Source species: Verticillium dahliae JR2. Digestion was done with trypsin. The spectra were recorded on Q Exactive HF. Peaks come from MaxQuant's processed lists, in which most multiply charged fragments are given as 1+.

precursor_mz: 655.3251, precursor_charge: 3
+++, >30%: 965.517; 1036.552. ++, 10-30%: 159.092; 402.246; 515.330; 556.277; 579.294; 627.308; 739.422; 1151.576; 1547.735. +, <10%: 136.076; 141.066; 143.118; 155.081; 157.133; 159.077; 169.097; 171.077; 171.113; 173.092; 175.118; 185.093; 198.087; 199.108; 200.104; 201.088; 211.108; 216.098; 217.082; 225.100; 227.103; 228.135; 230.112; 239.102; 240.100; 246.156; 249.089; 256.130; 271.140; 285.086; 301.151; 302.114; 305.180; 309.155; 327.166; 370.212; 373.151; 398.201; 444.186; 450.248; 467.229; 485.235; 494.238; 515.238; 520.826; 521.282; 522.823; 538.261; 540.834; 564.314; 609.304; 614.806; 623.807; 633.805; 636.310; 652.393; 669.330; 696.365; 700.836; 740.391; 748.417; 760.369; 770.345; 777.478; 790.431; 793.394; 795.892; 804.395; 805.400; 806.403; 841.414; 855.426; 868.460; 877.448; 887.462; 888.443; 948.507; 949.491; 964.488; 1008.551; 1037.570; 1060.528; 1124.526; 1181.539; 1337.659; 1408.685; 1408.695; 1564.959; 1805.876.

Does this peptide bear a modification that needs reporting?
Yes. What should be reported: carbamidomethylation on the N-terminus.

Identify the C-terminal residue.
It is arginine (R).

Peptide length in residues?
A total of 18 residues.

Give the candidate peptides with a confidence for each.
[Carbamidomethyl]-TPTQAAWDAPESHIGVAR, good, 85% / none of these, speculative, 15%

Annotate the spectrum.
int. IG-CO = 143.118 | b1 = 159.077 | imm W = 159.092 | int. AP = 169.097 | int. IG = 171.113 | y1 = 175.118 | int. PT = 199.108 | int. QA = 200.104 | int. ES = 217.082 | int. SH = 225.100 | int. PE = 227.103 | a2 = 228.135 | int. TQ = 230.112 | y2 = 246.156 | b2 = 256.130 | int. QAA = 271.140 | int. TQA = 301.151 | int. WD = 302.114 | int. PTQ-H2O = 309.155 | int. PTQ = 327.166 | y7++ = 370.212 | int. AWD = 373.151 | int. PTQA = 398.201 | y4 = 402.246 | int. AAWD = 444.186 | b4-H2O = 467.229 | b4 = 485.235 | y5 = 515.330 | b5-H2O = 538.261 | b5 = 556.277 | b6-H2O = 609.304 | b6 = 627.308 | y6 = 652.393 | y12++ = 669.330 | y7 = 739.422 | y15-NH3++ = 795.892 | y15++ = 804.395 | y8 = 868.460 | y9 = 965.517 | y10 = 1036.552 | y11 = 1151.576 | y12 = 1337.659 | y13 = 1408.695 | y17 = 1805.876

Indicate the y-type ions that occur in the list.
y1, y2, y4, y5, y6, y7, y8, y9, y10, y11, y12, y13, y15 and y17.